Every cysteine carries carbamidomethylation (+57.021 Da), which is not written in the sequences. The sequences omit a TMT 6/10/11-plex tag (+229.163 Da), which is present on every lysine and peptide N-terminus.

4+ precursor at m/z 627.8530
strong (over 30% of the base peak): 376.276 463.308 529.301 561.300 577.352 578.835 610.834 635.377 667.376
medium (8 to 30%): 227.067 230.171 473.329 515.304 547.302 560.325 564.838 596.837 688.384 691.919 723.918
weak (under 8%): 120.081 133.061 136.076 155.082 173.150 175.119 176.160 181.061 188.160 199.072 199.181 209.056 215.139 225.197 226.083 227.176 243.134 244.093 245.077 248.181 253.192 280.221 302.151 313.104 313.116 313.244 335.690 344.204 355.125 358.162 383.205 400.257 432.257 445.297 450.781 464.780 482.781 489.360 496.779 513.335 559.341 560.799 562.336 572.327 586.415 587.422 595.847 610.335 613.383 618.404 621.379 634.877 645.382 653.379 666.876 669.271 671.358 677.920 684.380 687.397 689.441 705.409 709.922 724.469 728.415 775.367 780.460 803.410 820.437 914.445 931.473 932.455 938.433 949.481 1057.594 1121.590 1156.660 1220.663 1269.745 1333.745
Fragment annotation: 376.276 [y1]; 463.308 [y2]; 577.352 [y3]; 705.409 [y4]; 820.437 [y5]; 949.481 [y6]; 432.257 [b3²⁺]; 496.779 [b4²⁺]; 1121.590 [b5]; 561.300 [b5²⁺]; 1220.663 [b6]; 610.834 [b6²⁺]; 1333.745 [b7]; 667.376 [b7²⁺]; 723.918 [b8²⁺]; 780.460 [b9²⁺]; 445.297 [y2-H2O]; 559.341 [y3-H2O]; 560.325 [y3-NH3]; 687.397 [y4-H2O]; 688.384 [y4-NH3]; 344.204 [y4-H2O²⁺]; 803.410 [y5-NH3]; 931.473 [y6-H2O]; 932.455 [y6-NH3]; 1057.594 [b5-CH4SO]; 1156.660 [b6-CH4SO]; 1269.745 [b7-CH4SO]; 199.181 [LL-CO internal]; 215.139 [LE-CO internal]; 227.067 [ED-H2O internal]; 227.176 [LL internal]; 243.134 [LE internal]; 244.093 [DQ internal]; 245.077 [ED internal]; 358.162 [EEV internal]; 230.171 [tag ion]
Suggested sequence: KM(+15.99)EEEVLLLEDQNSK
Certainty: very high, 99%
Next best: none in contention
PTMs: oxidation on M2 | Molecular formula: C100[13C]12H189N22[15N]3O36S | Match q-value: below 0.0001 | From protein: Myosin-10 (Myh10, Q61879) | Protein's organism: Mus musculus | Observed mass: 2507.383 Da | Residues whose order the peaks leave open: K1-E3

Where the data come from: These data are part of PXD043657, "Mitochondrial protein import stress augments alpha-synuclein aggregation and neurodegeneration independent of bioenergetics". The biological material was derived from Mus musculus. Sample details: material: spinal cord, Triton X-100 insoluble fraction; extract: 0.5% Triton X-100 insoluble fraction. Protease: trypsin. Instrument = Orbitrap Fusion Lumos.